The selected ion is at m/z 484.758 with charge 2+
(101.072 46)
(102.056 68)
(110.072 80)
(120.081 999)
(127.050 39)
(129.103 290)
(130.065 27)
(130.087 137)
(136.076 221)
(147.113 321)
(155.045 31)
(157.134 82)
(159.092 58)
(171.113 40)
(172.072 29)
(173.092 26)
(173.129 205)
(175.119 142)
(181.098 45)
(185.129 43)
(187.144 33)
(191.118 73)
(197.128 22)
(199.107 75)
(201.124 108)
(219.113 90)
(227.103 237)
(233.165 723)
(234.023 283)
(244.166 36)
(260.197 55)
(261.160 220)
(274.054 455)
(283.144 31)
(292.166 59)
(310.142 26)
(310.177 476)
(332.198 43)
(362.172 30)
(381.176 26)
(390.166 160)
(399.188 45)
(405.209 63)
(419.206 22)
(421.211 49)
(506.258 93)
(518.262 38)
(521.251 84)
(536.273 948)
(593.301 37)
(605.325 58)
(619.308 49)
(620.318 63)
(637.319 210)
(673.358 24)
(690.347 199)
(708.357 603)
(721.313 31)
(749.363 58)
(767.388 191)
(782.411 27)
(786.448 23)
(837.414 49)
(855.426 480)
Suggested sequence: IFATPEYK 99%
Formula: C47H69N9O13 | Calculated monoisotopic mass: 967.5015 Da | Explained intensity: 72% | Bond coverage: 6 of 7 | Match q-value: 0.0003 | Protein's organism: Trypanosoma brucei | Measured neutral mass: 967.501 Da | Order not shown by the fragments: P5-E6
Labelled peaks: 120.081 F immonium, 536.273 y4, 233.165 a2, 708.357 y6, 855.426 y7, 310.177 y2, 147.113 y1, 129.103 y1-H2O, 227.103 internal PE, 136.076 Y immonium, 261.160 b2, 637.319 y5, 690.347 y6-H2O, 390.166 internal PEY, 130.087 y1-NH3, 219.113 internal FA, 199.107 internal TP, 191.118 internal FA-CO, 102.056 E immonium, 292.166 y2-H2O, 619.308 y5-H2O, 421.211 y3-H2O, 837.414 y7-H2O, 399.188 internal ATPE, 181.098 internal TP-H2O, 332.198 b3, 171.113 internal TP-CO, 518.262 y4-H2O, 173.092 internal AT

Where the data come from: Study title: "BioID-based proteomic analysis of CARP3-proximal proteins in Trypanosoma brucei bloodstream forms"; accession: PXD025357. Sampled organism(s): Trypanosoma brucei. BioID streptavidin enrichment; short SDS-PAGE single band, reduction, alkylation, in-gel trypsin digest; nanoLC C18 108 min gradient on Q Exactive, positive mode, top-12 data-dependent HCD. Conditions of this sample: material: cells; time: bloodstream form. The proteins underwent trypsin digestion. Tandem mass spectra were obtained on Q Exactive. Fragments with a clear isotope pattern were recalculated as singly charged ions.